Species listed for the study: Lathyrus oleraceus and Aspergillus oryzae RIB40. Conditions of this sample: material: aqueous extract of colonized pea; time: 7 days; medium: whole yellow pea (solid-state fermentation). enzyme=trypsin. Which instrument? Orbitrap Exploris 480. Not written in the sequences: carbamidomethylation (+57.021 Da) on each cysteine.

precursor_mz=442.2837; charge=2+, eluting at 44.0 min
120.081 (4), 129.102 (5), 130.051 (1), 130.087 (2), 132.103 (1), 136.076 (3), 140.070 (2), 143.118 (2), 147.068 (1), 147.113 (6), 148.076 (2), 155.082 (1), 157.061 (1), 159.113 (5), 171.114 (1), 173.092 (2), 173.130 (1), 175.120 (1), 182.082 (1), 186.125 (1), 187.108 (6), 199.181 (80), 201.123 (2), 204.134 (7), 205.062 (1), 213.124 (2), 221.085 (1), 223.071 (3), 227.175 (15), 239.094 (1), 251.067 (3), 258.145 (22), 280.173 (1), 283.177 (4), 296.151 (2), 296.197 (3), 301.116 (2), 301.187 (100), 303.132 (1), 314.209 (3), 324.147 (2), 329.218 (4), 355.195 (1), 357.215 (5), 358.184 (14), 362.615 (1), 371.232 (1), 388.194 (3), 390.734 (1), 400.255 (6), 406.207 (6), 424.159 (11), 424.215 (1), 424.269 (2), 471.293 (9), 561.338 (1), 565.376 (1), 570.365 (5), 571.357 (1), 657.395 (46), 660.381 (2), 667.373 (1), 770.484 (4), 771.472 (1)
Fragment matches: y3 at 301.187; a2 at 199.181; y7 at 657.395; int SVA at 258.145; b2 at 227.175; y5 at 471.293; y2 at 204.134; y1 at 147.113; y2-NH3 at 187.108; y4 at 400.255; int SVAV at 357.215; y6 at 570.365; y1-H2O at 129.102; y3-H2O at 283.177; y8 at 770.484; b3 at 314.209; b3-H2O at 296.197; int VA-CO at 143.118; int IS at 201.123; y1-NH3 at 130.087; int PG at 155.082; int IS-CO at 173.130; y2-H2O at 186.125; int ISVA at 371.232; int VA at 171.114; b6-H2O at 565.376
Proposed peptide: LISVAVPGK
Probability correct: 99%
Formula: C41H74N10O11 | Explained intensity: 78% | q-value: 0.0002 | From protein: chitinase (AO090020000207, Q2U4T9) | Residues: 170-178 | Residues the ladder does not order: none